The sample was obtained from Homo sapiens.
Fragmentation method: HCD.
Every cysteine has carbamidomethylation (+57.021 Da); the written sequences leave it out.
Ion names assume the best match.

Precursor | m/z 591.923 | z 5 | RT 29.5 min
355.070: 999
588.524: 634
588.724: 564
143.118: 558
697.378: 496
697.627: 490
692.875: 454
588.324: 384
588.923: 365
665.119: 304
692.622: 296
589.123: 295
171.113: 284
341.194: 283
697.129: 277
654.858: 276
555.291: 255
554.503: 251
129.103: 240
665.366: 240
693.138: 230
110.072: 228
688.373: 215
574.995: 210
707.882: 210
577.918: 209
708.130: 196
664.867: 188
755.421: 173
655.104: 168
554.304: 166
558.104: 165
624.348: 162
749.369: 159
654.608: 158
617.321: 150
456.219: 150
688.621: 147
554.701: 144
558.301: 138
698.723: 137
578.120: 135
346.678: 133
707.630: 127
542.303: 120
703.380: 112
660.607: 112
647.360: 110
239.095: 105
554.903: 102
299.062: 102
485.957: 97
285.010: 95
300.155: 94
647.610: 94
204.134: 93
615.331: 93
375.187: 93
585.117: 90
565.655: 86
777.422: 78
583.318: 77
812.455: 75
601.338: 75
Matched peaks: y2 +GK = 204.134, y3 +H = 341.194, y4 +D = 456.219, y5 +V = 555.291, y6++ +H = 346.678, y7 +G = 749.369, y7++ = 375.187, y12++ = 617.321, b2 +AV = 171.113, b3 +E = 300.155, b14++ = 812.455, b15+++ +V = 574.995, b19+++ = 698.723, b21+++ +IG = 755.421, y1-H2O = 129.103, a2 = 143.118, prec-H2O^5 = 588.324, prec-NH3^5 = 588.524, Imm-H = 110.072, prec-NH3^5 13C = 588.724, prec-NH3^5 13C2 = 588.923, prec-NH3^5 13C3 = 589.123
Proposed peptide: AVEAKKTYVRDKPHVNVGTIGHVDHGK
Probability correct: 90%
Alternative assignments: -
Monoisotopic mass: 2954.5839 Da
Protein match: Elongation factor Tu, mitochondrial (TUFM, P49411)